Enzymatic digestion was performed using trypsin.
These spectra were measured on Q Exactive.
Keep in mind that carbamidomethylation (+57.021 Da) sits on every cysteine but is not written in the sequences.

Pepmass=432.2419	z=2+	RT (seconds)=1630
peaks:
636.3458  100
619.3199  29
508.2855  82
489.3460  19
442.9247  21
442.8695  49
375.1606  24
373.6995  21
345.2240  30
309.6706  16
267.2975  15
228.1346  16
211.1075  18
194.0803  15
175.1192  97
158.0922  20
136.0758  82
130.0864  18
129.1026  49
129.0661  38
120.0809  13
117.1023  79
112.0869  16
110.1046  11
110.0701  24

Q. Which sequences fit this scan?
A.
- VQQYGLR (confidence 95%)

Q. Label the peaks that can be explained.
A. 175.1192 y1 +R, 345.2240 y3 +GL, 508.2855 y4 +Y, 636.3458 y5 +Q, 228.1346 b2 +VQ, 158.0922 y1-NH3, 619.3199 y5-NH3, 211.1075 b2-NH3, 112.0869 imm R-NH3, 136.0758 imm Y

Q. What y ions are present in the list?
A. y1, y3, y4 and y5.

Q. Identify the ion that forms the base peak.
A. The peak at m/z 636.3458 belongs to y5, i.e. the last 5 residues (QYGLR), charge 1+.

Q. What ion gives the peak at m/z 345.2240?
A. The ion at m/z 345.2240 is y3, corresponding to the last 3 residues (GLR), charge 1+.

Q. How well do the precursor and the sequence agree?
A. Using the theoretical m/z of 432.2403, one obtains an error of +3.6 ppm.